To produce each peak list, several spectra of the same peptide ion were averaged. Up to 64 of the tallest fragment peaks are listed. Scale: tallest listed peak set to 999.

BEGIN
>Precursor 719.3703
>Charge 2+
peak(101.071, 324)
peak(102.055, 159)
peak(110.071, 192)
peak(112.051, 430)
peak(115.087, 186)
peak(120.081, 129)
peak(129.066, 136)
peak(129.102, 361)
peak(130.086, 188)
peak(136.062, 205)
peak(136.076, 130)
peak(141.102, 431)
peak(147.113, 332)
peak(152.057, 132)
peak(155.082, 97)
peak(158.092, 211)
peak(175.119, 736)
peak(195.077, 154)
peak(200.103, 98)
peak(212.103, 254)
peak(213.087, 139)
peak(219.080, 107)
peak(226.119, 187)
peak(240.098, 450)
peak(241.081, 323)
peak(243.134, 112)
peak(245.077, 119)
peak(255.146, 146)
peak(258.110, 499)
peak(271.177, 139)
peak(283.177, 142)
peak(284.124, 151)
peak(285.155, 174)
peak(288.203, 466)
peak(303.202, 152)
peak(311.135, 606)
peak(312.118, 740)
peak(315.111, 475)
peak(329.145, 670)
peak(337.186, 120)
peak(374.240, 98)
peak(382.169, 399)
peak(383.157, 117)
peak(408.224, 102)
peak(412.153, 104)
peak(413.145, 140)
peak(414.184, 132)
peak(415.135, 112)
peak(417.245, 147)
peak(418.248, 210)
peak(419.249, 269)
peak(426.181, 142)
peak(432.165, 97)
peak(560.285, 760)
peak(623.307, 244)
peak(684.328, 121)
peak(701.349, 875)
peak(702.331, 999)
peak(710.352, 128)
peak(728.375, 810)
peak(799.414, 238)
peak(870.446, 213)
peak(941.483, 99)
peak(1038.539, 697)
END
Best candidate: QEAAPAAAPAS(+27.99)AAGVK (firm)
Mods: formylation on S11; Bond coverage: 11 of 15; Stretches of unproven order: Q1-E2, P9-A10, S11-A12, G14-V15
Fragment matches:
m/z 728.375: y8+
m/z 560.285: y6+
m/z 312.118: b3-NH3+
m/z 1038.539: y12+
m/z 329.145: b3+
m/z 311.135: b3-H2O+
m/z 258.110: b2+
m/z 240.098: b2-H2O+
m/z 382.169: b4-H2O+
m/z 129.102: y1-H2O+
m/z 147.113: y1+
m/z 101.071: a1+
m/z 241.081: b2-NH3+
m/z 799.414: y9+
m/z 870.446: y10+
m/z 130.086: y1-NH3+
m/z 102.055: Imm-E
m/z 303.202: y3+
m/z 284.124: internal PAS(+27.99)
m/z 129.066: internal AG
m/z 710.352: b8+
m/z 383.157: b4-NH3+
m/z 408.224: internal PAAAP
m/z 941.483: y11+
m/z 374.240: y4+
m/z 200.103: internal AAG

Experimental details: The sample was obtained from Escherichia coli. Acquired with HCD fragmentation.